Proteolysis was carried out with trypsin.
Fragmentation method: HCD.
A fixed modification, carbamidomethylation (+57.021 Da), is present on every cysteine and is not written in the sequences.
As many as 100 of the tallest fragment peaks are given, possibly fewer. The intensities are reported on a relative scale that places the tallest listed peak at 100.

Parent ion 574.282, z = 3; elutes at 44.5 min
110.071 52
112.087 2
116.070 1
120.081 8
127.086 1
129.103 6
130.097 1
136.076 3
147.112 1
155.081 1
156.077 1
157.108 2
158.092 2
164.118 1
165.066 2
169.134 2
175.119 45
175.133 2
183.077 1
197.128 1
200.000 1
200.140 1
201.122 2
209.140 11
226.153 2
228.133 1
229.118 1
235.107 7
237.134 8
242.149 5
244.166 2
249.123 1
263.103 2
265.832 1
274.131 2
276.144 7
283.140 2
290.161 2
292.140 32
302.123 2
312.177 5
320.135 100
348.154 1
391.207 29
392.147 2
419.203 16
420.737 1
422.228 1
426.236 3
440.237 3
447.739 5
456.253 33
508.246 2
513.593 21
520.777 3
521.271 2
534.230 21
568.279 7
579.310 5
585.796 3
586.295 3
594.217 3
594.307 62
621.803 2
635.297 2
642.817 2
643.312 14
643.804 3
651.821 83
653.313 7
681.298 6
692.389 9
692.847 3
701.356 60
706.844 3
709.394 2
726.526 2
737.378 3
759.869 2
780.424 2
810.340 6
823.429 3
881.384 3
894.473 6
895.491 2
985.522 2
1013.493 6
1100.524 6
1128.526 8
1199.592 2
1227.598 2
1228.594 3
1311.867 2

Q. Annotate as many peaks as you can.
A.
y1+: 175.119
y2+: 312.177
y3+: 440.237
y6++: 420.737
y7++: 456.253
y8++: 520.777
y9++: 594.307
y10++: 651.821
y11++: 701.356
y12+++: 513.593
b2+: 183.077
b3+: 320.135
b4+: 419.203
b5+: 534.230
b6+: 681.298
b7+: 810.340
b8+: 881.384
y1-H2O+: 157.108
y1-NH3+: 158.092
y3-H2O+: 422.228
y4-NH3+: 579.310
y4-NH3++: 290.161
y5-NH3+: 692.389
y6-NH3+: 823.429
y7-NH3+: 894.473
y7-NH3++: 447.739
y9-NH3++: 585.796
y10-H2O++: 642.817
y10-NH3++: 643.312
y11-NH3++: 692.847
b2-H2O+: 165.066
b3-H2O+: 302.123
a2+: 155.081
a3+: 292.140
a4+: 391.207
precursor-H2O+++: 568.279
internal HV-CO: 209.140
internal DF-CO: 235.107
internal HV: 237.134
internal DF: 263.103
internal FEA: 348.154
internal DFE: 392.147
H immonium: 110.071
R-NH3 immonium: 112.087
F immonium: 120.081
y9-NH3++ iso1: 586.295

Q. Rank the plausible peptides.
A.
  [-17.0265]-QAHVDFEAMLRQHR (99%)